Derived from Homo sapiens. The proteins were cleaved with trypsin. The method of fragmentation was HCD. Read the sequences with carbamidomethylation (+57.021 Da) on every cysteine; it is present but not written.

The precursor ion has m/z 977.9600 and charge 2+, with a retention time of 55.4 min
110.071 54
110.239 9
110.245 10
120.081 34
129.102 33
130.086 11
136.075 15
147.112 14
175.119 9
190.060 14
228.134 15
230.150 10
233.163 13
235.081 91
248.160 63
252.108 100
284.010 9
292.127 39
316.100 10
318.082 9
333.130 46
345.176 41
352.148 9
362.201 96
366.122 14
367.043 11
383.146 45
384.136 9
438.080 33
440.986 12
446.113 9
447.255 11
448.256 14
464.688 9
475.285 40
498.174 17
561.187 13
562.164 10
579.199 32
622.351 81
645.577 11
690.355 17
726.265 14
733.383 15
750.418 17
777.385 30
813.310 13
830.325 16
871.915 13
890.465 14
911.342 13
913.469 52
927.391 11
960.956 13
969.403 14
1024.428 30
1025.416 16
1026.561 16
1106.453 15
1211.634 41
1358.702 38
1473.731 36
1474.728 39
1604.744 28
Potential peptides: {"[Acetyl]-GNHMDFGQLYQFLNTK": "90%"}
Modified residues: acetylation on the N-terminus | Precursor error: +0.6 ppm | Intensity explained: 68% | Organism: Homo sapiens
Peak labels: int(NH) = 252.108, y3 = 362.201, y5 = 622.351, y2 = 248.160, immonium H = 110.071, y7 = 913.469, b3-H2O = 333.130, int(NHM) = 383.146, y3-NH3 = 345.176, y10 = 1211.634, y4 = 475.285, int(YQ) = 292.127, y12 iso1 = 1474.728, y11 = 1358.702, y12 = 1473.731, immonium F = 120.081, y1-H2O = 129.102, b5-H2O = 579.199, b9-H2O = 1024.428, int(NHMD) = 498.174, y6 = 750.418, y8 = 1026.561, b9-NH3 = 1025.416, y6-NH3 = 733.383, immonium Y = 136.075, int(LN) = 228.134, y1 = 147.112, b6-H2O = 726.265, b8-H2O = 911.342, y1-NH3 = 130.086, y2-H2O = 230.150